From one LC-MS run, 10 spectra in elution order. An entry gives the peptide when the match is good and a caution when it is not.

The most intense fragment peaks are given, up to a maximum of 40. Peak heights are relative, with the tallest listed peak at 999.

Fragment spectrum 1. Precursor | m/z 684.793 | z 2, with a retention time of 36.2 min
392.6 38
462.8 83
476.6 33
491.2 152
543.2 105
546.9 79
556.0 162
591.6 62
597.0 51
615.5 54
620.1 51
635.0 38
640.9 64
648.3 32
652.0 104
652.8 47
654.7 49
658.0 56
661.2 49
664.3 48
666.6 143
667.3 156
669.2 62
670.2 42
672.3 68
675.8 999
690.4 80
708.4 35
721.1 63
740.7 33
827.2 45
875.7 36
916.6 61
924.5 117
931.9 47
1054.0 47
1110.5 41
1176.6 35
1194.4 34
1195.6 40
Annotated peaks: 543.2 is y(4); 690.4 is y(5); 924.5 is y(7); 462.8 is y(7) 2+; 491.2 is y(8) 2+; 1110.5 is y(9); 556.0 is y(9) 2+; 1194.4 is b(10); 672.3 is y(5)-H2O; 661.2 is b(6)-H2O; 1176.6 is b(10)-H2O; 675.8 is p-H2O 2+
Top candidate: EEEGPHFC(+57.02)AHR
Match probability: 99%
PTMs: carbamidomethylation on C8

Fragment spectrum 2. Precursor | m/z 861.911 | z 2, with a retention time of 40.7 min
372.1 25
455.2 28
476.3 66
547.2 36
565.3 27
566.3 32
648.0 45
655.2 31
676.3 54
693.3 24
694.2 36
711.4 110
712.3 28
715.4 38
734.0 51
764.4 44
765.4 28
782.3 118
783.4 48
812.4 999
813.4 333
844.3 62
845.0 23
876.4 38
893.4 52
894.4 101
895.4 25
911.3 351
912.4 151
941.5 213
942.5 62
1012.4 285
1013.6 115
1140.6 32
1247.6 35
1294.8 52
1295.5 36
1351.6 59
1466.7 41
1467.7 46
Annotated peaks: 476.3 is y(4); 547.2 is y(5); 715.4 is y(7); 812.4 is y(8); 941.5 is y(9); 1012.4 is y(10); 1140.6 is y(11); 1294.8 is y(13); 648.0 is y(13) 2+; 1351.6 is y(14); 676.3 is y(14) 2+; 1466.7 is y(15); 734.0 is y(15) 2+; 372.1 is b(3); 711.4 is b(7); 782.3 is b(8); 911.3 is b(9); 1247.6 is b(13); 565.3 is b(6)-H2O; 566.3 is b(6)-NH3; 693.3 is b(7)-H2O; 694.2 is b(7)-NH3; 764.4 is b(8)-H2O; 893.4 is b(9)-H2O; 894.4 is b(9)-NH3; 712.3 is b(7) M+1; 783.4 is b(8) M+1; 813.4 is y(8) M+1; 895.4 is b(9)-NH3 M+1; 912.4 is b(9) M+1; 942.5 is y(9) M+1; 1013.6 is y(10) M+1; 1467.7 is y(15) M+1
Top candidate: (+57.02)-AQDGPGQAEPPAATEAR
Match probability: 65%

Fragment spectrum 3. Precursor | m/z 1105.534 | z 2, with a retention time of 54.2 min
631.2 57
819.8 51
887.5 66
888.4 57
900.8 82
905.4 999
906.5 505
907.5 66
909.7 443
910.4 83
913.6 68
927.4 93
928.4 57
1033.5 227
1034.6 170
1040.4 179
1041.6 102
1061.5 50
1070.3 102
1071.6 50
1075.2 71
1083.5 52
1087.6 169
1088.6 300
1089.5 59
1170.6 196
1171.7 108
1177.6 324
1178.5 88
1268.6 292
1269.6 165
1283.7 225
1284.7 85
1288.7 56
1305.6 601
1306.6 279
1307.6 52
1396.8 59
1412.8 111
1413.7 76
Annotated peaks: 905.4 is y(8); 1033.5 is y(9); 1170.6 is y(10); 1283.7 is y(11); 1412.8 is y(12); 909.7 is y(15) 2+; 927.4 is b(7); 1040.4 is b(8); 1177.6 is b(9); 1305.6 is b(10); 887.5 is y(8)-H2O; 1288.7 is b(10)-NH3; 906.5 is y(8) M+1; 928.4 is b(7) M+1; 1034.6 is y(9) M+1; 1041.6 is b(8) M+1; 1171.7 is y(10) M+1; 1178.5 is b(9) M+1; 1284.7 is y(11) M+1; 1306.6 is b(10) M+1; 1413.7 is y(12) M+1
Top candidate: (+57.02)-YGDYNKEIHKPGYLANDR
Match probability: 30%
Other possibilities: YGD(+57.02)YNKEIHKPGYLANDR, 5%

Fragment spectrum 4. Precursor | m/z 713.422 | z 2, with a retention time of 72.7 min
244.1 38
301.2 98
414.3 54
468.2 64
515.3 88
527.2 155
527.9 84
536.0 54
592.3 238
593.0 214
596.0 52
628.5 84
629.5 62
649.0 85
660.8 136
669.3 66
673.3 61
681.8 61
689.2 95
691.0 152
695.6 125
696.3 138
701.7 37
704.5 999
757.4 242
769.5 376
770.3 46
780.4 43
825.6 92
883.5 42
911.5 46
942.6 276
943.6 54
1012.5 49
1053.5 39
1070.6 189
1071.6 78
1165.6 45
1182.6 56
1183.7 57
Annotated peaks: 244.1 is y(2); 301.2 is y(3); 414.3 is y(4); 515.3 is y(5); 628.5 is y(6); 757.4 is y(7); 942.6 is y(8); 1070.6 is y(9); 536.0 is y(9) 2+; 1183.7 is y(10); 649.0 is y(11) 2+; 669.3 is b(5); 911.5 is b(7); 1012.5 is b(8); 1182.6 is b(10); 1053.5 is y(9)-NH3; 780.4 is b(6)-H2O; 883.5 is a(7); 592.3 is y(10) 2+ or b(10) 2+; 704.5 is p-H2O 2+; 943.6 is y(8) M+1; 1071.6 is y(9) M+1
Top candidate: ELIQK(+57.02)ELTIGPK
Match probability: 75%

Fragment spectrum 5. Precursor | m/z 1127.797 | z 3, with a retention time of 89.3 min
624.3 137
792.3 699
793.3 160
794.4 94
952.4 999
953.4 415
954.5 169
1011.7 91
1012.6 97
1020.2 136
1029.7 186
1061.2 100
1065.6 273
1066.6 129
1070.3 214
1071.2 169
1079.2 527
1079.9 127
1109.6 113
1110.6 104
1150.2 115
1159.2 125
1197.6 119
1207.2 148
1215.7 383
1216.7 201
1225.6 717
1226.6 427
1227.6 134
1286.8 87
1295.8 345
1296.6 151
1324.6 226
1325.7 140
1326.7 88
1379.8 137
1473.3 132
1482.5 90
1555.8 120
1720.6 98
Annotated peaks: 624.3 is y(6); 792.3 is y(8); 952.4 is y(9); 1065.6 is y(10); 1225.6 is y(11); 1324.6 is y(12); 1555.8 is y(28) 2+; 1720.6 is b(15); 1029.7 is b(18) 2+; 1079.2 is b(19) 2+; 1159.2 is b(20) 2+; 1215.7 is b(21) 2+; 1295.8 is b(22) 2+; 1379.8 is b(24) 2+; 793.3 is y(8) M+1; 953.4 is y(9) M+1; 1066.6 is y(10) M+1; 1226.6 is y(11) M+1; 1325.7 is y(12) M+1
Top candidate: DRPC(+57.02)QN(+0.98)GGQC(+57.02)QDSESSSYVC(+57.02)IC(+57.02)PAGFTGSR
Match probability: 65%

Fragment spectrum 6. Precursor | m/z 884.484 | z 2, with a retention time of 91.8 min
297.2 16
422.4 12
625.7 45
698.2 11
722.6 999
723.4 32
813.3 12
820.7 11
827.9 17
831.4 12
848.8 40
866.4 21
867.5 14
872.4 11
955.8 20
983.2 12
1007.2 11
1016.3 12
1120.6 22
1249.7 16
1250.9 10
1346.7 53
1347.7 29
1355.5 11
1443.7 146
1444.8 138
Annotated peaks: 625.7 is y(12) 2+; 1346.7 is y(13); 1443.7 is y(14); 722.6 is y(14) 2+; 1347.7 is y(13) M+1; 1444.8 is y(14) M+1
Top candidate: GAPVPPPPNPAVSFPAPR
Match probability: 90%
PTMs: none

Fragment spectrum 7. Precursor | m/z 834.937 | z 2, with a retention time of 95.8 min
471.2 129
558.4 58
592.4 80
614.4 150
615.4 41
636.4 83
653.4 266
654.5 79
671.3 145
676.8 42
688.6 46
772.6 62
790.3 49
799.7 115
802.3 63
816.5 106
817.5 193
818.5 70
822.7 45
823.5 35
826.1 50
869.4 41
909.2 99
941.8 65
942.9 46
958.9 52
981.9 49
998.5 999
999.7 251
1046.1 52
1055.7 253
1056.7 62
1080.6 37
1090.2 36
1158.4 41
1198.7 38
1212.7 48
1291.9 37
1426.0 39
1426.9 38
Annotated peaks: 614.4 is y(5); 802.3 is y(7); 998.5 is y(9); 1198.7 is y(11); 471.2 is b(4); 558.4 is b(5); 671.3 is b(6); 1055.7 is b(10); 653.4 is b(6)-H2O; 826.1 is p-H2O 2+; 615.4 is y(5) M+1; 999.7 is y(9) M+1; 1056.7 is b(10) M+1
Top candidate: (+57.02)-GQLDSIPVSTPLC(+57.02)PK
Match probability: 70%

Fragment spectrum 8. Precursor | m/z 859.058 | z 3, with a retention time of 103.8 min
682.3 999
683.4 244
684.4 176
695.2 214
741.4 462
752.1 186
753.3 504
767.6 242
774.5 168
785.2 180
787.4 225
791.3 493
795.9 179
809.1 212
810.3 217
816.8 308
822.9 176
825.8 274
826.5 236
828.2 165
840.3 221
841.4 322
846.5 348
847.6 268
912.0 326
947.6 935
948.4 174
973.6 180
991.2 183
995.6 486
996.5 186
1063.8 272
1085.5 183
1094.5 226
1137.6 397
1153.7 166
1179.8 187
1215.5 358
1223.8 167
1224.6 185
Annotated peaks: 682.3 is y(6); 753.3 is y(7); 995.6 is y(9); 1094.5 is y(10); 1223.8 is y(11); 825.8 is y(15) 2+; 1137.6 is y(20) 2+; 1224.6 is b(10); 741.4 is b(12) 2+; 791.3 is b(13) 2+; 912.0 is b(15) 2+; 947.6 is b(16) 2+; 1179.8 is b(20) 2+; 1215.5 is b(21) 2+; 846.5 is b(14)-H2O 2+; 683.4 is y(6) M+1; 996.5 is y(9) M+1
Top candidate: (+57.02)-DEFTNTC(+57.02)PSDKEVEIAYSDVAK
Match probability: 35%
Other possibilities: D(+57.02)EFTNTC(+57.02)PSDKEVEIAYSDVAK, 20%; DE(+57.02)FTNTC(+57.02)PSDKEVEIAYSDVAK, 15%

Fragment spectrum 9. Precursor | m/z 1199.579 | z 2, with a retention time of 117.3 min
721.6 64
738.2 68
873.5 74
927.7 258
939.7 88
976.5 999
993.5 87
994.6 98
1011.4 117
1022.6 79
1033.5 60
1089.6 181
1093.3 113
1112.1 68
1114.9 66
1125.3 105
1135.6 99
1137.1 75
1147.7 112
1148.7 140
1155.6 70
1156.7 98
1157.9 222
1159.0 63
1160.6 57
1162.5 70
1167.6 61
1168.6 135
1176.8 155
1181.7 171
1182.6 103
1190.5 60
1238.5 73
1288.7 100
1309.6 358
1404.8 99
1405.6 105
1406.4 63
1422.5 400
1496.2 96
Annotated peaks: 976.5 is y(10); 1089.6 is y(11); 1160.6 is y(12); 1288.7 is y(13); 1011.4 is b(8); 1238.5 is b(10); 1309.6 is b(11); 1422.5 is b(12); 1405.6 is b(12)-NH3; 1190.5 is p-H2O 2+; 1406.4 is b(12)-NH3 M+1
Top candidate: (+57.02)-STAEC(+57.02)EEFVQALPGSSSTSLLK
Match probability: 30%

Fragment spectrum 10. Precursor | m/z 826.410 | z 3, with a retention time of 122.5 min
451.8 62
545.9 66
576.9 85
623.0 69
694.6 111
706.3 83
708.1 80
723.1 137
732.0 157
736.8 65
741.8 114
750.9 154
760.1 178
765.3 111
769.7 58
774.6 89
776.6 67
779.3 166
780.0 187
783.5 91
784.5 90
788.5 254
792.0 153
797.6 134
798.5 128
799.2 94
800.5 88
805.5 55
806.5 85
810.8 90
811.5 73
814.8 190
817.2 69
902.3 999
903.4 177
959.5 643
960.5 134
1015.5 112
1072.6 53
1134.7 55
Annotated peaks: 805.5 is y(7); 902.3 is y(8); 451.8 is y(8) 2+; 1015.5 is y(9); 623.0 is y(11) 2+; 736.8 is y(13) 2+; 1134.7 is b(9); 732.0 is b(12) 2+; 788.5 is b(13) 2+; 723.1 is b(12)-H2O 2+; 903.4 is y(8) M+1
Top candidate: (+57.02)-KDEFPFALEVQTLPQTC(+57.02)DGPK
Match probability: 25%
Other possibilities: K(+57.02)DEFPFALEVQTLPQTC(+57.02)DGPK, 5%

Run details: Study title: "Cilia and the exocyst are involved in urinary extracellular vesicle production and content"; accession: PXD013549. organism=Canis lupus familiaris. Sample conditions: strain: MDCK; material: extracellular vesicles from conditioned medium; medium: MEM with 5% exosome-depleted FBS; extract: ultracentrifugation pellet, tryptic digest. The digestion used trypsin. Instrument of acquisition: LTQ Orbitrap Elite. Fragment masses are of low resolution, good to about 0.5 m/z.